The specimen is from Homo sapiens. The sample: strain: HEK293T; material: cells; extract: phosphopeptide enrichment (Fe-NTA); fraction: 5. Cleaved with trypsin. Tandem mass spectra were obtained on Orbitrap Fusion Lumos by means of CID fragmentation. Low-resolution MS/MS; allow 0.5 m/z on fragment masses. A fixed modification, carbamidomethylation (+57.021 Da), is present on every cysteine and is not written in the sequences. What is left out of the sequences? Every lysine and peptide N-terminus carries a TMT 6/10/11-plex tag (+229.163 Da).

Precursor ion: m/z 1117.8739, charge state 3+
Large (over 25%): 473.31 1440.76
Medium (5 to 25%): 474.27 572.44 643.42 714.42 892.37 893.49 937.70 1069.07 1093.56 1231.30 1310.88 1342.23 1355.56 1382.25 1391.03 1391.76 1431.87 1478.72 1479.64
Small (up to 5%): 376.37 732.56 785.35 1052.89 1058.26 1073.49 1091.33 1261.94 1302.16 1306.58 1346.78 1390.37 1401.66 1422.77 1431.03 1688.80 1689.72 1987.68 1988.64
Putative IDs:
- TENGTCPS[Phospho]PPQPLS[Phospho]PAAALGSGSAAAVPK	fair
- TENGTCPS[Phospho]PPQPLSPAAALGSGS[Phospho]AAAVPK	speculative
- TENGTCPS[Phospho]PPQPLSPAAALGS[Phospho]GSAAAVPK	speculative
Too few site-determining ions to place the modification firmly.
From protein: Forkhead box protein C1 (FOXC1, Q12948) | Protein's organism: Homo sapiens
Ions assigned (first sequence): {"y1": 376.37, "y2": 473.31, "y3": 572.44, "y4": 643.42, "y5": 714.42, "y6": 785.35, "y10": 1073.49, "y18^2+": 937.70, "b6": 892.37, "b11": 1478.72, "b13": 1688.80, "b25^2+": 1355.56, "y24-98^2+": 1261.94, "b19-98^2+": 1091.33, "b25-98^2+": 1306.58, "b27-18^2+": 1431.03, "b26^2+ or b27-98^2+": 1391.03, "y2 M+1": 474.27, "b6 M+1": 893.49, "b11 M+1": 1479.64, "b13 M+1": 1689.72}